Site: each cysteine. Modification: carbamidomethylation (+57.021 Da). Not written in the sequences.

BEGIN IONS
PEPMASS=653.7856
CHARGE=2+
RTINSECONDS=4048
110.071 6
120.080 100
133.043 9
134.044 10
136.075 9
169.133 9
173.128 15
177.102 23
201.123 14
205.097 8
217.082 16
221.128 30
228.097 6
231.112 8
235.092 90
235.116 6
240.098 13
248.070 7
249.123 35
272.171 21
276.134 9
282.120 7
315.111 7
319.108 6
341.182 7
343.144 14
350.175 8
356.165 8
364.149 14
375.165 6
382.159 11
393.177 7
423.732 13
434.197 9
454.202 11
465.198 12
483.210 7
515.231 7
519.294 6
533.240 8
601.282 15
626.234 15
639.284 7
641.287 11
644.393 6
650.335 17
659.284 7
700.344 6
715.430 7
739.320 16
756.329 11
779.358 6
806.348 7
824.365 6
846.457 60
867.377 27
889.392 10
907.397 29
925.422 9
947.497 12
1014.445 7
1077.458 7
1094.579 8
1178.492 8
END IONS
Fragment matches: y1 = 134.044 | y2 = 235.092 | y3 = 382.159 | y4 = 483.210 | b2 = 201.123 | b5 = 533.240 | b8 = 824.365 | b9 = 925.422 | y2-H2O = 217.082 | y3-H2O = 364.149 | y4-H2O = 465.198 | y7-H2O = 756.329 | b3-H2O = 343.144 | b5-H2O = 515.231 | b7-H2O = 659.284 | b8-H2O = 806.348 | b9-H2O = 907.397 | a2 = 173.128 | GF-CO internal = 177.102 | GF internal = 205.097 | FT-CO internal = 221.128 | FT-H2O internal = 231.112 | SC internal = 248.070 | FT internal = 249.123 | SCA internal = 319.108 | TSGF internal = 393.177 | imm. F = 120.080 | imm. C(cam) = 133.043
Possible sequences: {"LSCATSGFTFTD": "99%"}
Modifications: only the fixed ones; Calculated mass: 1305.5547 Da; Mass error: +1.5 ppm; Measured neutral mass: 1305.557 Da; Termini: one end was not made by the enzyme; Residues whose order the peaks leave open: L1-S2, C3-T5, S6-F8

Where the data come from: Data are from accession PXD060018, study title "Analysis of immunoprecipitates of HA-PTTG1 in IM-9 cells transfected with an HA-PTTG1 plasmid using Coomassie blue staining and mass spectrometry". Biological source: Homo sapiens. Recorded for this sample: strain: IM-9; material: cells; genotype: overexpression of HA-PTTG1; treatment: anti-HA immunoprecipitation (bait HA-PTTG1); extract: anti-HA agarose immunoprecipitate, SDS-PAGE gel bands. Protein cleavage by trypsin. Mass spectrometer LTQ Orbitrap, fragmentation HCD.